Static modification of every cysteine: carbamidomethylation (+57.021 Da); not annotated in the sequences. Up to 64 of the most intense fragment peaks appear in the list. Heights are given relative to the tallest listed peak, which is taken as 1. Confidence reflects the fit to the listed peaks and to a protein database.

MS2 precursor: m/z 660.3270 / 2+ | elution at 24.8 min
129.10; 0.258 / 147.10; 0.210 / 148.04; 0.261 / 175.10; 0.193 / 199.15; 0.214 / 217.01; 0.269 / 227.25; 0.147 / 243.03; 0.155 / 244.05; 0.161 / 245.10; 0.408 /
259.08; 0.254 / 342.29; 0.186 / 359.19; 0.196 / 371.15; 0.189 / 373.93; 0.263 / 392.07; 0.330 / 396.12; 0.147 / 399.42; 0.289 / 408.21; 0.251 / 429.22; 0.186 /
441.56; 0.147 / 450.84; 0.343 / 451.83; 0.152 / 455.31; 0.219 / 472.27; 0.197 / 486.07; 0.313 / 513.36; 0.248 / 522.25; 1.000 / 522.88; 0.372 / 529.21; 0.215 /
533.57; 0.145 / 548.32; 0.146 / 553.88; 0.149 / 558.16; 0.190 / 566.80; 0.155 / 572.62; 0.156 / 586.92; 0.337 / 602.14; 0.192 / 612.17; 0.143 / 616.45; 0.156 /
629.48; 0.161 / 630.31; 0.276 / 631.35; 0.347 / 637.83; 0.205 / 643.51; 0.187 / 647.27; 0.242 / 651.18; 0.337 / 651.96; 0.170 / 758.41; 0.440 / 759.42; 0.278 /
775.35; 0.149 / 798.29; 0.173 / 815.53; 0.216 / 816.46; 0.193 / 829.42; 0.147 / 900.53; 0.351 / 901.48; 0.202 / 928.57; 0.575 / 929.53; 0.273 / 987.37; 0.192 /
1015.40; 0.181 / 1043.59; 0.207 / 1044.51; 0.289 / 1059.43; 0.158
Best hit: SRDIGTKGLN(deam)EE (very strong, 98%)
Modifications: deamidation on N10
Elemental formula: C53H90N16O23
Monoisotopic mass: 1318.6365 Da
Explained intensity: 38%
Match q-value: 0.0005
Precursor neutral mass: 1318.639 Da
Residues whose order the peaks leave open: S1-R2
Peak identities: {"148.04": "y1", "244.05": "b2", "259.08": "y2-H2O", "359.19": "b3", "392.07": "y3", "455.31": "b4-NH3", "472.27": "b4", "522.25": "b10++", "529.21": "b5", "586.92": "b11++", "630.31": "b6", "651.18": "precursor-H2O++", "758.41": "b7", "759.42": "b7 iso1", "815.53": "b8", "928.57": "b9", "929.53": "b9 iso1", "1043.59": "b10", "1059.43": "y10-NH3"}

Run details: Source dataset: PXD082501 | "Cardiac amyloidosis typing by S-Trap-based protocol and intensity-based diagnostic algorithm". The sample was obtained from Homo sapiens. Sample details: material: endomyocardial biopsy, amyloid-rich microdissected area; clinical group: cardiac amyloidosis; extract: S-Trap tryptic digest. The enzyme used for digestion was trypsin. Fragmentation: HCD; instrument: Orbitrap Fusion. Fragment tolerance: 0.5 m/z.